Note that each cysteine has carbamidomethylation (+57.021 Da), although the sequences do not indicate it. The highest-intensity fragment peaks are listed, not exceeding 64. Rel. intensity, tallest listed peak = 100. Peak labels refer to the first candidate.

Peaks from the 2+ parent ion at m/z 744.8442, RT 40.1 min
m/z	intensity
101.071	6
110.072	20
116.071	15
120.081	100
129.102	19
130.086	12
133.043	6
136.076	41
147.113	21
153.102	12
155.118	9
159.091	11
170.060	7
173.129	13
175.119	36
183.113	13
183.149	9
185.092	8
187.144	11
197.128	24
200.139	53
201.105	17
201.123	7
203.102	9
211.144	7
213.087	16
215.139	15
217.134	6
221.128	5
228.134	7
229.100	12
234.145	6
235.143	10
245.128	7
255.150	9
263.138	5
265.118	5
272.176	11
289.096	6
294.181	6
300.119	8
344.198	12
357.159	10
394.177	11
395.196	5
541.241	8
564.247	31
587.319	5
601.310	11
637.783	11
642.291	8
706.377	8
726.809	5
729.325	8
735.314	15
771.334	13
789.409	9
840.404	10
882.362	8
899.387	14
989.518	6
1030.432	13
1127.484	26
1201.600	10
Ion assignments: 147.113 y1, 234.145 y2, 394.177 y3, 541.241 y4, 642.291 y5, 771.334 y6, 899.387 y7, 1030.432 y8, 1127.484 y9, 564.247 y9++, 637.783 y10++, 215.139 b2, 129.102 y1-H2O, 130.086 y1-NH3, 882.362 y7-NH3, 197.128 b2-H2O, 344.198 b3-H2O, 187.144 a2, 357.159 internal-PMQ, 101.071 imm Q, 120.081 imm F, 133.043 imm C(cam)
Proposed peptides:
#1 LTFPMQETFCSK	99%
Error: -3.4 ppm; Intensity explained: 44%; Bonds covered: 10 of 11; Precursor neutral mass: 1487.674 Da

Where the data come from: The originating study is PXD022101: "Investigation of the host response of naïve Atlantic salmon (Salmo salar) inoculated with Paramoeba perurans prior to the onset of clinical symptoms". The origin of the sample is Salmo salar. Sample details: material: blood serum. Enzymatic digestion was performed using trypsin. Fragmentation by HCD; spectra measured on Q Exactive.